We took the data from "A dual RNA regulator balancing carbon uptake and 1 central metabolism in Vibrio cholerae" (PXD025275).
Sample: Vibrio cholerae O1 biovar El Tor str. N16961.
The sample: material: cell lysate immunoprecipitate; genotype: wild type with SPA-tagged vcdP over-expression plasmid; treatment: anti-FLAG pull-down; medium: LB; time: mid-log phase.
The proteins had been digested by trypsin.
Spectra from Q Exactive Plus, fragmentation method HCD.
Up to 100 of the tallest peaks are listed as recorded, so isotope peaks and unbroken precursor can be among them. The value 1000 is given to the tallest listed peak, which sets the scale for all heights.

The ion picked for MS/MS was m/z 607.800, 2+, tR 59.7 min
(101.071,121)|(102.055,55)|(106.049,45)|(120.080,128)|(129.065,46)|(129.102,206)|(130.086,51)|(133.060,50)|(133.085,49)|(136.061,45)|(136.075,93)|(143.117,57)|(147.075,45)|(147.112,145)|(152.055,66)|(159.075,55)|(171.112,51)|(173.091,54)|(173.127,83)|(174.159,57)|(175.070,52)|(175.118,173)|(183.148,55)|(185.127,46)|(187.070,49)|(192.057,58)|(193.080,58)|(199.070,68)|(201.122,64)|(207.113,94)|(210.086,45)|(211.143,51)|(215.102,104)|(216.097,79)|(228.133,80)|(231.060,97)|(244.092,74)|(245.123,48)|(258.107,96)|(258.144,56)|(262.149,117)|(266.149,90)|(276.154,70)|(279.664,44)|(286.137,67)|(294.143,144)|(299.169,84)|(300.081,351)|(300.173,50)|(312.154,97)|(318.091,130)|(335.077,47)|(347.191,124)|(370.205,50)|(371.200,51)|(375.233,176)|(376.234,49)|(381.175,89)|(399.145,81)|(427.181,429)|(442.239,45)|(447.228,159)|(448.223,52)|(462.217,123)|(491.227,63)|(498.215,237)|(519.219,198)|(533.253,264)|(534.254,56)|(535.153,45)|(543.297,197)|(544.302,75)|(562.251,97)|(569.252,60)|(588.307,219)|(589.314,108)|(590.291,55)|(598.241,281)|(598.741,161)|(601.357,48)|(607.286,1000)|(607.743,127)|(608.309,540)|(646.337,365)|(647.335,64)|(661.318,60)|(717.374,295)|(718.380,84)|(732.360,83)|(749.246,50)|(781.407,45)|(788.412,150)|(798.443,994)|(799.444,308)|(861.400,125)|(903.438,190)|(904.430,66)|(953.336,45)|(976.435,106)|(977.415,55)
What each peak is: y1 (147.112), y2 (276.154), y3 (347.191), y4 (462.217), y5 (533.253), y6 (646.337), y7 (717.374), y8 (788.412), y9 (903.438), b3 (312.154), b4 (427.181), b5 (498.215), b6 (569.252), y1-H2O (129.102), y1-NH3 (130.086), y2-H2O (258.144), b3-H2O (294.143), int(DAA) (258.107), int(VDA) (286.137), imm(Q) (101.071), imm(E) (102.055), y5 isotope (534.254), y6 isotope (647.335), y7 isotope (718.380)
Match: (-17.03)-QTVDAALADAEK [very strong]
Modified residues: cyclisation to pyroglutamate on the N-terminus | Molecular formula: C51H83N13O21 | Calculated monoisotopic mass: 1213.5826 Da | Share of listed intensity explained: 28% | Cleavages seen: 9 of 11 | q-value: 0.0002 | Protein: Maltodextrin-binding protein (VC_A0945, Q9KL05) | Position in protein: 391-402 | Protein's organism: Vibrio cholerae | Measured neutral mass: 1213.585 Da